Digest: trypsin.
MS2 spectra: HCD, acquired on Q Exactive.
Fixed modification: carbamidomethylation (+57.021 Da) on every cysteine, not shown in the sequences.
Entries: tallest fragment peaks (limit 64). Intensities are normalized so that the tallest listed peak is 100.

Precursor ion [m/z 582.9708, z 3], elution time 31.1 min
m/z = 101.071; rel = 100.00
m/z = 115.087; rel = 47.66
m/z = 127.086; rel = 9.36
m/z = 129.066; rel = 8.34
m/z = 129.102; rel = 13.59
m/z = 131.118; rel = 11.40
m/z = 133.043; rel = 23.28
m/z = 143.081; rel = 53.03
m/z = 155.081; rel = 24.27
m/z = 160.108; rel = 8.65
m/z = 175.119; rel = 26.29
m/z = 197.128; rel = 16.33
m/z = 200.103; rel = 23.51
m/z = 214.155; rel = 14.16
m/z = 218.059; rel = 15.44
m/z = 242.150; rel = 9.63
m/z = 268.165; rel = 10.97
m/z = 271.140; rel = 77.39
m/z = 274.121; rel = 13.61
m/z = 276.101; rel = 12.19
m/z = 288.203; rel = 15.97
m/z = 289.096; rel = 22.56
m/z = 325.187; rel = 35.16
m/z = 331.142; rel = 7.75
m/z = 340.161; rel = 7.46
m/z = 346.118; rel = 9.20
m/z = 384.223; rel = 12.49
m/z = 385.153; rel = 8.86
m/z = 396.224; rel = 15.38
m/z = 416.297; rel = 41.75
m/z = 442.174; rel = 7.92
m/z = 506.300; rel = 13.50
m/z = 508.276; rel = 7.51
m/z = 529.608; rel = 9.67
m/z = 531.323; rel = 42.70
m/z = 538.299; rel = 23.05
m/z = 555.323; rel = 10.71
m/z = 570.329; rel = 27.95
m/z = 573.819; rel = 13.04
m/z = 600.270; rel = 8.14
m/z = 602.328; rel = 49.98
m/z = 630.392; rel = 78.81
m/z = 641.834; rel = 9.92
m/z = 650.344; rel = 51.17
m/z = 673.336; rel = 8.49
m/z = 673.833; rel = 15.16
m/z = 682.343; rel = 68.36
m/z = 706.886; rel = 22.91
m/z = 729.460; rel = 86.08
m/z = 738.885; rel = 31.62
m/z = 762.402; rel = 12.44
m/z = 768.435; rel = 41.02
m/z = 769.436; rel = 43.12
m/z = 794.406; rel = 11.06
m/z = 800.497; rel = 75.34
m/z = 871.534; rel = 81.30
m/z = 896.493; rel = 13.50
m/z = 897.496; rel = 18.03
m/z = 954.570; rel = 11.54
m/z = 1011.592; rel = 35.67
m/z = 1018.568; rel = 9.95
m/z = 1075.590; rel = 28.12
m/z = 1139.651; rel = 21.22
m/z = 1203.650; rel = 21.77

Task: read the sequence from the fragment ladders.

Charge 3+ and m/z 582.9708 put the neutral mass of the precursor at 1745.891 Da.

The y series is read from the C-terminus and starts from water plus a proton (19.018):
y1 175.119: +156.101 = R
y2 288.203: +113.084 = L/I
y3 416.297: +128.094 = K
y4 531.323: +115.026 = D
y5 630.392: +99.069 = V
y6 729.460: +99.068 = V
y7 800.497: +71.037 = A
y8 871.534: +71.037 = A
y9 1018.568: +147.034 = M(+15.99)
y10 1075.590: +57.022 = G
y ion 1203.650: +128.060 = perhaps Q, or A + G (order unknown)
Whole peptide (MH+) minus the last y ion: 543.25 = unidentified residues

b series, read from the N-terminus, beginning at a proton (1.007):
b2 143.081: +142.074 = a mass that would fit A + A
b3 271.140: +128.059 = Q
b4 384.223: +113.083 = L/I

Across the two ladders, b 384.223 to the complement of y 1203.650: 160.03 = C(+57.02)

So far the sequence reads [142.074]QLC[128.060]GM[+15.9949]AAVVDKLR, with masses in place of the unread parts. L = Leu or Ile.

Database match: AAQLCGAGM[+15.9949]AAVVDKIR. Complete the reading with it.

- AA: calculated 142.074, observed 142.074
- GA: calculated 128.059, observed 128.060
Total: 1745.892 Da calculated, 1745.891 Da from the precursor.

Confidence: firm
Annotation: 101.07 = imm. Q | 729.46 = y6+ | 871.53 = y8+ | 630.39 = y5+ | 271.14 = b3+ | 800.50 = y7+ | 682.34 = y13++ | 143.08 = b2+ | 650.34 = y13-CH4SO++ | 602.33 = y12++ | 115.09 = a2+ | 531.32 = y4+ | 416.30 = y3+ | 1011.59 = y10-CH4SO+ | 738.89 = y14++ | 1075.59 = y10+ | 570.33 = y12-CH4SO++ | 175.12 = y1+ | 200.10 = int(AQ) | 133.04 = imm. C(cam) | 538.30 = y10++ | 706.89 = y14-CH4SO++ | 289.10 = int(CGA) | 1203.65 = y12+ | 1139.65 = y12-CH4SO+ | 288.20 = y2+ | 218.06 = int(CG) | 673.83 = y13-NH3++ | 214.16 = int(QL-CO) | 274.12 = int(LC) | 506.30 = y10-CH4SO++ | 573.82 = y11++ | 384.22 = b4+ | 276.10 = int(AGM[+15.9949]) | 954.57 = y9-CH4SO+ | 794.41 = y15-NH3++ | 1018.57 = y9+ | 242.15 = int(QL) | 346.12 = int(CGAG) | 673.34 = y13-H2O++ | 129.07 = int(GA) | 331.14 = int(LCG)